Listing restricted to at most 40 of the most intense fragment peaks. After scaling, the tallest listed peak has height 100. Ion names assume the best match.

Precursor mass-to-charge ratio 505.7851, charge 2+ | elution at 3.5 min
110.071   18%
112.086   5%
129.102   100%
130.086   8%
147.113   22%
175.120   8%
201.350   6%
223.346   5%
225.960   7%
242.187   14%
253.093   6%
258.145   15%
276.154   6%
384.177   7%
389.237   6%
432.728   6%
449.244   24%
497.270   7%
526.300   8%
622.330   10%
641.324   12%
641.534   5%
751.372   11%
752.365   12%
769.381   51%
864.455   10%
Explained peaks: 110.071 is imm H, 129.102 is y1-H2O, 130.086 is y1-NH3, 147.113 is y1, 242.187 is b2, 253.093 is internal-DH, 258.145 is y2-H2O, 276.154 is y2, 389.237 is y3, 432.728 is b7++, 449.244 is y7++, 497.270 is parent-NH3++, 526.300 is y4, 622.330 is b5, 641.324 is y5, 751.372 is y6-H2O, 752.365 is y6-NH3, 769.381 is y6, 864.455 is b7
Proposed peptides:
* LKQDHIEK (0.99)
Mass error: +0.0 ppm; Neutral mass: 1009.556 Da; Stretches of unproven order: none

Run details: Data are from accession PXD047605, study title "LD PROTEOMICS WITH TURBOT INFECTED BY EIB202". Sample: Scophthalmus maximus. The sample: material: liver lipid droplets; time: 48 hours post-injection; treatment: PBS injection (control). Digestion of the proteins employed trypsin. Data were collected with HCD fragmentation on Q Exactive HF.